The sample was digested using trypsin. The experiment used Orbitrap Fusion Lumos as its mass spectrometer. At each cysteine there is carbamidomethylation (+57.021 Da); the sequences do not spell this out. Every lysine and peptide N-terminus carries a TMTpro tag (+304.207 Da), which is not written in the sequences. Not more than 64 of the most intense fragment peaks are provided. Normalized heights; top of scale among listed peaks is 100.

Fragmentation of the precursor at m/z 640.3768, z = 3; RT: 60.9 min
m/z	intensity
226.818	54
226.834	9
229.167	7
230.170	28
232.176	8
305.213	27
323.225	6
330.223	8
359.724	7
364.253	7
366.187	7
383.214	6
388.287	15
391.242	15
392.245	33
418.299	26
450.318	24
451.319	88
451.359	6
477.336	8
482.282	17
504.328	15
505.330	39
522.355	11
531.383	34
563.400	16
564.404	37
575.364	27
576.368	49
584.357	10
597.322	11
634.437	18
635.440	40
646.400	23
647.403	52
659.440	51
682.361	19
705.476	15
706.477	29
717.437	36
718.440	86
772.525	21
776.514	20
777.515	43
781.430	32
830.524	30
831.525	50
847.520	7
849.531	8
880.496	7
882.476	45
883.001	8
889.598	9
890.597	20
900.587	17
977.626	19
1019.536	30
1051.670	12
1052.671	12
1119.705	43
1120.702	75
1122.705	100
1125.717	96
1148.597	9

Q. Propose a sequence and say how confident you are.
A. {"LIQIQHTVAEVHAR": "confident, 99%"}

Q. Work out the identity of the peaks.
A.
cleaved tag: 305.213
y3-NH3: 366.187
y3: 383.214
b1: 418.299
y4: 482.282
b2: 531.383
b3: 659.440
y6: 682.361
b4: 772.525
y7: 781.430
y8: 882.476
b5: 900.587
y9: 1019.536

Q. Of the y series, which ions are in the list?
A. y3, y4, y6, y7, y8 and y9.